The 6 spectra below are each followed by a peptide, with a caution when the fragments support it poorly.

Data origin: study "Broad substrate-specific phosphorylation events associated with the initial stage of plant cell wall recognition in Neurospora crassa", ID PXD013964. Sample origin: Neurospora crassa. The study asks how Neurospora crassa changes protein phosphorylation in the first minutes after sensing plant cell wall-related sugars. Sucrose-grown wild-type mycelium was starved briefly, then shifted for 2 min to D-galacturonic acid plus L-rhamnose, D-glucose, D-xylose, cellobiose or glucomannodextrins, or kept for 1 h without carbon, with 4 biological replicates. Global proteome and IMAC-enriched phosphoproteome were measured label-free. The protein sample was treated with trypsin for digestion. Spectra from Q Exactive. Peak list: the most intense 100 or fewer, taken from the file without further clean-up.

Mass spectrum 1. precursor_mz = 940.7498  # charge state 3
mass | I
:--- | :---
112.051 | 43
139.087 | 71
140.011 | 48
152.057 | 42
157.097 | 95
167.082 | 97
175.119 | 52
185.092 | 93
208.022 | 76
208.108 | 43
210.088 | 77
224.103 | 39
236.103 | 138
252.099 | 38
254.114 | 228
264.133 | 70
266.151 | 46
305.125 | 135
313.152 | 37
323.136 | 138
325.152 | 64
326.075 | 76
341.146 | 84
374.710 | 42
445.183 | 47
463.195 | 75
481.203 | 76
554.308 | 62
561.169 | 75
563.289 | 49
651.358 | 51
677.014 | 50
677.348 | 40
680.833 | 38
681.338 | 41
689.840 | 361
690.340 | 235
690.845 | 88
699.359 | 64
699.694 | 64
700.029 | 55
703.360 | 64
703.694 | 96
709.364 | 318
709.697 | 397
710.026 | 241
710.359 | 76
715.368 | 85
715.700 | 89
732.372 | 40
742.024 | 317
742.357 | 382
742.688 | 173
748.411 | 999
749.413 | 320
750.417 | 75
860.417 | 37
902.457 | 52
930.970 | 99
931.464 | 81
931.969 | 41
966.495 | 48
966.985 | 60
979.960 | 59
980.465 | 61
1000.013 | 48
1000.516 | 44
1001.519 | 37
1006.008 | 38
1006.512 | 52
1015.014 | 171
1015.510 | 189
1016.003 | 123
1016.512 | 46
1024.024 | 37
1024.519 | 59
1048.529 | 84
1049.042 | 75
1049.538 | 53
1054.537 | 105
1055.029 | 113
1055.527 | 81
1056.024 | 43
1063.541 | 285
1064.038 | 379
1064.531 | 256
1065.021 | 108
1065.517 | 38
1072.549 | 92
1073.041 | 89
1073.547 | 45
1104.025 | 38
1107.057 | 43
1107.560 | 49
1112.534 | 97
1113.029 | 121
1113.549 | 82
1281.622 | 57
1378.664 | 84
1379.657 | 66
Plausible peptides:
#1 ASS[Phospho]PSSPPAGGSTGVSSARPSS[Phospho]PPPPGGAR 40%
#2 ASS[Phospho]PSSPPAGGS[Phospho]TGVSSARPSSPPPPGGAR 15%
#3 ASS[Phospho]PSSPPAGGSTGVS[Phospho]SARPSSPPPPGGAR 10%
#4 ASS[Phospho]PSSPPAGGSTGVSS[Phospho]ARPSSPPPPGGAR 10%
The peaks do not settle the modification site.
Assigned peaks, taking the likeliest candidate: y8 (748.411); y24-H3PO4++ 13C (1064.038); y8 13C (749.413); y24-H3PO4++ (1063.541); y24-H3PO4++ 13C2 (1064.531); y23-H3PO4++ 13C (1015.510); y23-H3PO4++ (1015.014); y23-H3PO4++ 13C2 (1016.003); y24++ 13C (1113.029); y21-H3PO4++ (930.970); y24++ (1112.534); y21-H3PO4++ 13C (931.464); b3 (326.075); y8 13C2 (750.417); b4-H3PO4 (325.152); y6 (554.308); y21++ 13C (980.465); y21++ (979.960); y20-H3PO4++ (902.457); y1 (175.119); y7 (651.358); y25-H3PO4++ 13C (1107.560); y22-H3PO4++ (966.495); y23-H3PO4++ 13C3 (1016.512); int PPA (266.151); y25-H3PO4++ (1107.057); y8++ (374.710); y21-H3PO4++ 13C2 (931.969); y24-NH3++ (1104.025)

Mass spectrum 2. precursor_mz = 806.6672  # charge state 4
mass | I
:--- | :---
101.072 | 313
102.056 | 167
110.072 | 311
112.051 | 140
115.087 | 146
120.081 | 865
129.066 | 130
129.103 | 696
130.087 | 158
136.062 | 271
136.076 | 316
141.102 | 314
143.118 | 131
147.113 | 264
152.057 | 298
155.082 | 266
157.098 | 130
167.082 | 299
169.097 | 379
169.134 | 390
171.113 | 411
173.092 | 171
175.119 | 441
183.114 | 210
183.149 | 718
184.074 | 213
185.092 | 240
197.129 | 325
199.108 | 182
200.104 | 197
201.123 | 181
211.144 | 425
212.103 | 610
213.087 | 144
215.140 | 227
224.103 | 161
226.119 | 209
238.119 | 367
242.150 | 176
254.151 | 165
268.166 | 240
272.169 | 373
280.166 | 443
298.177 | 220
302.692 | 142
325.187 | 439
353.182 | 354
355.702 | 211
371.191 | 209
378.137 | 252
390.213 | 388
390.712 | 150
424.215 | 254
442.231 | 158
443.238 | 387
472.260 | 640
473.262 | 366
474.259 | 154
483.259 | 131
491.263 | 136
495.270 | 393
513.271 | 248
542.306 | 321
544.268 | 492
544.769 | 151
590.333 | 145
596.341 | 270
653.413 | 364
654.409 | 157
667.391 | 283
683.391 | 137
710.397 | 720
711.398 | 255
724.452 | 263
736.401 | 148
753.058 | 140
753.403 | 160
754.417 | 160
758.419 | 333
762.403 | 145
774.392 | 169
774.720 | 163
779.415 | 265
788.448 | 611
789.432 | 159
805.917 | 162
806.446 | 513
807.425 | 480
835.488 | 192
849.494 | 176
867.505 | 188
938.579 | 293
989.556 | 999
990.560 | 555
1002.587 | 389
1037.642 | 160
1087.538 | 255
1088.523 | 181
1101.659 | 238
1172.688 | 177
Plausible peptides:
#1 VATPNISALPLSPGSPGIVT[Phospho]AIPLS[Phospho]PAVGNPR 60%
#2 VATPNISALPLS[Phospho]PGSPGIVTAIPLS[Phospho]PAVGNPR 15%
#3 VATPNISALPLSPGS[Phospho]PGIVTAIPLS[Phospho]PAVGNPR 10%
The peaks do not settle the modification site.
Assigned peaks, taking the likeliest candidate: y10-H3PO4 (989.556); y7 (710.397); y10-H3PO4 13C (990.560); y10++ (544.268); int PLS-H2O (280.166); y1 (175.119); int PNI (325.187); b2 (171.113); y8-H3PO4++ (390.213); y4 (443.238); y2 (272.169); y5 (542.306); b6 (596.341); y8-H3PO4 (779.415); y7 13C (711.398); y10 (1087.538); int PGI (268.166); int PLS (298.177); y7++ (355.702); b9 (867.505); b9-H2O (849.494); b3-H2O (254.151); b8 (754.417); y10++ 13C (544.769); y8-H3PO4++ 13C (390.712); b8-H2O (736.401); b5 (483.259); a2 (143.118)

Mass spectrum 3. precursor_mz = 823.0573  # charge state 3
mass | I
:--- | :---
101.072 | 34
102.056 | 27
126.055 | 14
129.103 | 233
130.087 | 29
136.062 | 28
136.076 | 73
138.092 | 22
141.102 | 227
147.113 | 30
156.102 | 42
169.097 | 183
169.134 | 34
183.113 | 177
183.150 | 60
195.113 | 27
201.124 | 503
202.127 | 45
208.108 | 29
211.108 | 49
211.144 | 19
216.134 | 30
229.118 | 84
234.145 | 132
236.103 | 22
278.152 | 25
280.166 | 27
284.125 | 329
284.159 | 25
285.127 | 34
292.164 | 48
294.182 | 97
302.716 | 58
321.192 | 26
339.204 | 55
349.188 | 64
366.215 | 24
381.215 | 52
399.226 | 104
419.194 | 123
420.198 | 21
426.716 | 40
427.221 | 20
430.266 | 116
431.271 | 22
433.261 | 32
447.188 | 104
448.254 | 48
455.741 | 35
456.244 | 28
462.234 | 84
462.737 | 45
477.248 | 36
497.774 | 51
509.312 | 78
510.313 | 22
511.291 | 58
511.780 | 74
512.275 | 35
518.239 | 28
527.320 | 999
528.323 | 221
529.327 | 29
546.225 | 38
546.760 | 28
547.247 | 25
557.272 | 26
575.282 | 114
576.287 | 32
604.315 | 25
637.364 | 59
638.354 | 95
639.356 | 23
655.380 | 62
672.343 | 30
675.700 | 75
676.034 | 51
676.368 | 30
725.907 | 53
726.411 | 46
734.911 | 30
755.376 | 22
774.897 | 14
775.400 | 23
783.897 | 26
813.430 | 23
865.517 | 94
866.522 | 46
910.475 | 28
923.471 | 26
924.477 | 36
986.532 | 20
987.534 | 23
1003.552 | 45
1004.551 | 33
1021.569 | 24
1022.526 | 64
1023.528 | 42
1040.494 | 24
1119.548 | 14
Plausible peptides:
#1 EVPADYKPPT[Phospho]AVSS[Phospho]PIQPPVSK 60%
#2 EVPADYKPPT[Phospho]AVS[Phospho]SPIQPPVSK 30%
#3 EVPADY[Phospho]KPPTAVSS[Phospho]PIQPPVSK 5%
The peaks do not settle the modification site.
Assigned peaks, taking the likeliest candidate: y5 (527.320); a2 (201.124); int PAD (284.125); y1-H2O (129.103); int PA-CO (141.102); y5 13C (528.323); int PA (169.097); y2 (234.145); y4 (430.266); int PADYK (575.282); int PADY (447.188); int PPV (294.182); y6-NH3 (638.354); y8 (865.517); b2 (229.118); y5-H2O (509.312); immonium Y (136.076); y6 (655.380); int PI-CO (183.150); y6-H2O (637.364); y10-H3PO4++ (511.291); int PIQ (339.204); int PPVS (381.215); b2-H2O (211.108); int YK (292.164); y8 13C (866.522); a2 13C (202.127); int PAD 13C (285.127); immonium Q (101.072); int PADYK 13C (576.287); y8++ (433.261); y2-H2O (216.134); y1 (147.113); y1-NH3 (130.087); y5 13C2 (529.327); int PP (195.113); a1 (102.056); y15-H3PO4++ (783.897); int PVS (284.159); y10-H3PO4 (1021.569); y6-NH3 13C (639.356); y4 13C (431.271); y5-H2O 13C (510.313); int PI (211.144); y10 (1119.548)

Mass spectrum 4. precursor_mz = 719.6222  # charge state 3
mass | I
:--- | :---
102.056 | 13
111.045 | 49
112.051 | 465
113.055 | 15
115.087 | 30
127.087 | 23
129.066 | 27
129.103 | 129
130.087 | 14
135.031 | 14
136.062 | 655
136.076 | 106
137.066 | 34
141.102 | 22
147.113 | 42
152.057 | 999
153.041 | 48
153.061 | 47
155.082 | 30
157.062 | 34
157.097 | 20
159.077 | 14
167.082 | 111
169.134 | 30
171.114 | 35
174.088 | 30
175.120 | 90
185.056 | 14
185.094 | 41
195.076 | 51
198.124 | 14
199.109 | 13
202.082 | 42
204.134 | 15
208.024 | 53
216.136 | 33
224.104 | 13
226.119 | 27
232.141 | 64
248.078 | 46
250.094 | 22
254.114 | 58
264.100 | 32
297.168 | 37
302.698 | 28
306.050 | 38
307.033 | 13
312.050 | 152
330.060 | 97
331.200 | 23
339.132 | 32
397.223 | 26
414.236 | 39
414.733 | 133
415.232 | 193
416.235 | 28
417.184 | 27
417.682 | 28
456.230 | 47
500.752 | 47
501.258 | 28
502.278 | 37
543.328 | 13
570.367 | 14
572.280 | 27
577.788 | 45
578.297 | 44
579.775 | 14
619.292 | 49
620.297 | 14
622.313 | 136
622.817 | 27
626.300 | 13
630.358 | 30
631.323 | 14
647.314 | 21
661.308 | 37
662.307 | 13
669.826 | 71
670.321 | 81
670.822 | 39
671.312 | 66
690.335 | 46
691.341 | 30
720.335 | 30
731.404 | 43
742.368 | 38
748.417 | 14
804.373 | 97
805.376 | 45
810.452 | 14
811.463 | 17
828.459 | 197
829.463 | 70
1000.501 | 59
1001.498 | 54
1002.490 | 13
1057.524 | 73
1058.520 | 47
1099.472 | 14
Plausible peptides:
#1 NSS[Phospho]S[Phospho]TGNSDYGVPTSKPNGK 15%
#2 NSSS[Phospho]TGNSDY[Phospho]GVPTSKPNGK 15%
#3 NSS[Phospho]STGNSDY[Phospho]GVPTSKPNGK 10%
#4 NSS[Phospho]STGNS[Phospho]DYGVPTSKPNGK 10%
The peaks do not settle the modification site.
Assigned peaks, taking the likeliest candidate: y8 (828.459); y4 (415.232); y8++ (414.733); y1-H2O (129.103); immonium Y (136.076); y8 13C (829.463); y7 (731.404); y1 (147.113); b2 (202.082); a2 (174.088); y6 (630.358); y4 13C (416.235); y4-H2O (397.223); y2 (204.134); b2-NH3 (185.056); y1-NH3 (130.087); y8-H2O (810.452); y5 (543.328)

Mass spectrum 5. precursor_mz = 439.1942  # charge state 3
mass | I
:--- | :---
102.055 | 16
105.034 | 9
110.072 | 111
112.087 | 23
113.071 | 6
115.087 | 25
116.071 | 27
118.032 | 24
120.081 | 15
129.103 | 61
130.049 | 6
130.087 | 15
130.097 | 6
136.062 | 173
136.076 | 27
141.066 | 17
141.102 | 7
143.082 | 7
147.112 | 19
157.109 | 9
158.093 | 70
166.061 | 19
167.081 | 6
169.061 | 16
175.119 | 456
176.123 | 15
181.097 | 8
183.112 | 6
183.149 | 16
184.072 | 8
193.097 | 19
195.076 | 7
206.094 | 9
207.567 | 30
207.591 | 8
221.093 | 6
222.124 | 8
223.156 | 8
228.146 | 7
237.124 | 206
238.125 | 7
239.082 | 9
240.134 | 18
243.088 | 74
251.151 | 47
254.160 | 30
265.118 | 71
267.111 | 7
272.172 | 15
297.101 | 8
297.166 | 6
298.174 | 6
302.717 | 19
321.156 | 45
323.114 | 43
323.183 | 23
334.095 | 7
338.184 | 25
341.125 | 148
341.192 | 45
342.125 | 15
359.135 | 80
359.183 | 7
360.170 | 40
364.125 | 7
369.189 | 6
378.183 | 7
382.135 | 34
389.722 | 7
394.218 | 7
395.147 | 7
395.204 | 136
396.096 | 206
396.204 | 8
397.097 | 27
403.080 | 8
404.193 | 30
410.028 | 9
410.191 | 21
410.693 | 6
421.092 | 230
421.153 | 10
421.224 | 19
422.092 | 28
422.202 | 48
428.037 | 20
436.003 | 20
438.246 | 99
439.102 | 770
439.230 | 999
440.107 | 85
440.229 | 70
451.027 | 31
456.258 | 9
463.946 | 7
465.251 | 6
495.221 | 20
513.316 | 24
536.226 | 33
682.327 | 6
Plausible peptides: unidentified

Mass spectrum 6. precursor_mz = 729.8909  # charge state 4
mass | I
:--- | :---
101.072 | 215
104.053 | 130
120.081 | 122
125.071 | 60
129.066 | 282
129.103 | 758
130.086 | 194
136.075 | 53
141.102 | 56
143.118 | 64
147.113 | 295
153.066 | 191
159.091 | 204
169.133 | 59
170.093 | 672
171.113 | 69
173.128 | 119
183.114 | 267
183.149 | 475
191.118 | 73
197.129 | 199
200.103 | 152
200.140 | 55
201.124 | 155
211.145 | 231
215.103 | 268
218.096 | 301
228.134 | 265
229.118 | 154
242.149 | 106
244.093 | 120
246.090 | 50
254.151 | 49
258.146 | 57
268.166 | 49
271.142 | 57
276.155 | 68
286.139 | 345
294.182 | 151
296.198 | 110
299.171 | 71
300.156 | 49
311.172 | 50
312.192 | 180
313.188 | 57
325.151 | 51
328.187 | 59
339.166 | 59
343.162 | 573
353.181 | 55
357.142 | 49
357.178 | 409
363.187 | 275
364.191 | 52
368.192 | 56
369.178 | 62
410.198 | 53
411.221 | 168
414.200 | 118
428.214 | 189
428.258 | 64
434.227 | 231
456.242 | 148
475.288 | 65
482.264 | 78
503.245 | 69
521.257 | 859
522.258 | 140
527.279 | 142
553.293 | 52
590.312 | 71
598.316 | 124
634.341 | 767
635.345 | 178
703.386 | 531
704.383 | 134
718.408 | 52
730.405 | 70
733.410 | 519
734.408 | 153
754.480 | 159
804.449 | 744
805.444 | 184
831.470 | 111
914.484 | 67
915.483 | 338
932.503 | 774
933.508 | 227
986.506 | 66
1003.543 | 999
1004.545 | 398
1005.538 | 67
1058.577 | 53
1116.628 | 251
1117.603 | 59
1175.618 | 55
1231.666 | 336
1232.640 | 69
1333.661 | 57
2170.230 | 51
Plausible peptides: no reliable match